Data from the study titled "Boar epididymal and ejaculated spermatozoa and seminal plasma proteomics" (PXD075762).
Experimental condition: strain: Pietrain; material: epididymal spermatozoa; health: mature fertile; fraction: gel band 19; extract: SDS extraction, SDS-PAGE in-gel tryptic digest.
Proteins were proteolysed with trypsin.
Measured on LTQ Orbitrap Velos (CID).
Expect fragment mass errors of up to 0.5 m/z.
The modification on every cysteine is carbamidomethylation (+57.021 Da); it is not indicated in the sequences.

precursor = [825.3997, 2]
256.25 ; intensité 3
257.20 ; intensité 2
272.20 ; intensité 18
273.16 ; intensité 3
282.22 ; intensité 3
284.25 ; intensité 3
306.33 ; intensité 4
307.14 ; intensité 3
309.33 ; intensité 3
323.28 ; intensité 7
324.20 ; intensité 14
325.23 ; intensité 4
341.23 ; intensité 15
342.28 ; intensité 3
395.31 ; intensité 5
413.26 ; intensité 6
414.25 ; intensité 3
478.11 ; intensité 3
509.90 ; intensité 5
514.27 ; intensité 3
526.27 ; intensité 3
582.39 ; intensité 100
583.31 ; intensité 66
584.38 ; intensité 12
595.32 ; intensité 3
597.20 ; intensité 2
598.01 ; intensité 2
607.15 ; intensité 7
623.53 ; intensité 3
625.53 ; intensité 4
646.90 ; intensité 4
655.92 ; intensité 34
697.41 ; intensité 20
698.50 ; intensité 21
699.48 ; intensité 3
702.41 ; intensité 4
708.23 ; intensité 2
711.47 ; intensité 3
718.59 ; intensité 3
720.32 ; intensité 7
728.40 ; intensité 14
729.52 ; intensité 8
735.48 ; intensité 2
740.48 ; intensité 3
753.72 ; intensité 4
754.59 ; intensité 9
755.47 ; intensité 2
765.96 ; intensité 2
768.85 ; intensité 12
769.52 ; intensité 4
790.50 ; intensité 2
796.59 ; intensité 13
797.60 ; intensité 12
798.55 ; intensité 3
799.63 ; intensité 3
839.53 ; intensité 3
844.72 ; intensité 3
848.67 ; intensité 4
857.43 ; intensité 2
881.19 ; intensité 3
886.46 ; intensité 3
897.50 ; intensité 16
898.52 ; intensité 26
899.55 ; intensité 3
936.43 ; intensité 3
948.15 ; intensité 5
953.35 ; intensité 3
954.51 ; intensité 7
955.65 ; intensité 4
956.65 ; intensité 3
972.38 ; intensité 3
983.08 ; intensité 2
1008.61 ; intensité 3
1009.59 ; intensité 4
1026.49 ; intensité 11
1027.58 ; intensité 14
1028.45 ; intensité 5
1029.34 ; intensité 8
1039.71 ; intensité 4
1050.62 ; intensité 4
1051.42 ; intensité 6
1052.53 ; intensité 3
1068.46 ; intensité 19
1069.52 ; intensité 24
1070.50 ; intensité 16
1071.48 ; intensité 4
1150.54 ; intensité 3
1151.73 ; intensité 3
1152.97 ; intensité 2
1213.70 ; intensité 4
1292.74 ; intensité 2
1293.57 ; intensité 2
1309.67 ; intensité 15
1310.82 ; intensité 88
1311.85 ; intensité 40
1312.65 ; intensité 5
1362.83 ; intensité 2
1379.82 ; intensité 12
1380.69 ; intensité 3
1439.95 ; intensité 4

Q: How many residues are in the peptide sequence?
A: The peptide is 14 residues long.

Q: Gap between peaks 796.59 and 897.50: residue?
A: Observed difference: 100.91. Matching residue: threonine (T). Residue mass: 101.05.

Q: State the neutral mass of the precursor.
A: The expression (m/z − 1.00728) × 2 evaluates to 1648.785 Da.

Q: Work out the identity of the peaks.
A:
y2: 272.20
y5: 582.39
y6: 697.41
y7: 796.59
y8: 897.50
y9: 1026.49
y11: 1309.67
y13^2+: 768.85
b3: 341.23
b9: 1068.46
y9-H2O: 1008.61
y9-NH3: 1009.59
y11-NH3: 1292.74
b3-NH3: 324.20
b8-NH3: 936.43
b9-NH3: 1051.42
b9-NH3 M+1: 1052.53
y11-NH3 M+1: 1293.57

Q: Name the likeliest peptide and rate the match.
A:
1. NPEPWETVDPNVPR [secure]

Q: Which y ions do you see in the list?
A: y2, y5, y6, y7, y8, y9, y11 and y13.

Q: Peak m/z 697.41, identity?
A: m/z 697.41 represents y6, namely the last 6 residues (DPNVPR), charge 1+.

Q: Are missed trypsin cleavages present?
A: No, none.